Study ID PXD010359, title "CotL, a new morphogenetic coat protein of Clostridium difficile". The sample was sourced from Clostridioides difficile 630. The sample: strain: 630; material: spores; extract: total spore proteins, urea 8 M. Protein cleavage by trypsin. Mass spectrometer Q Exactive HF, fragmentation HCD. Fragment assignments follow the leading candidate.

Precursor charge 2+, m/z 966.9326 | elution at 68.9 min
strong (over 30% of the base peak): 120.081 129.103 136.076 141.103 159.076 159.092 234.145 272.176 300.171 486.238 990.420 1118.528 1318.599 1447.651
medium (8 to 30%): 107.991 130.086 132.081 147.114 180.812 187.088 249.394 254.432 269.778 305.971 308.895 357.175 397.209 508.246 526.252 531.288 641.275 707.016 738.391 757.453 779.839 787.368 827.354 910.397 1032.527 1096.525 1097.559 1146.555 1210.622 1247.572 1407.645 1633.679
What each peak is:
147.114 y1
234.145 y2
397.209 y3
526.252 y4
641.275 y5
827.354 y6
990.420 y7
1118.528 y8
1247.572 y9
1318.599 y10
1447.651 y11
1633.679 y12
910.397 y13++
300.171 b2
486.238 b3
1407.645 b10
129.103 y1-H2O
130.086 y1-NH3
508.246 y4-H2O
272.176 a2
136.076 imm Y
159.092 imm W
Peptide candidates:
#1 LWE[+57.0215]EAEKYWDEYSK (fairly confident, 90%)
Molecular formula: C90H121N19O29; Calculated mass: 1931.8578 Da; Explained intensity: 60%; Backbone bonds with an ion: 13 of 13; Protein match: Uncharacterized protein (CD630_15810, Q186D6); Position in protein: 96-109; Species: Clostridioides difficile; Order not fixed by the main ion series: none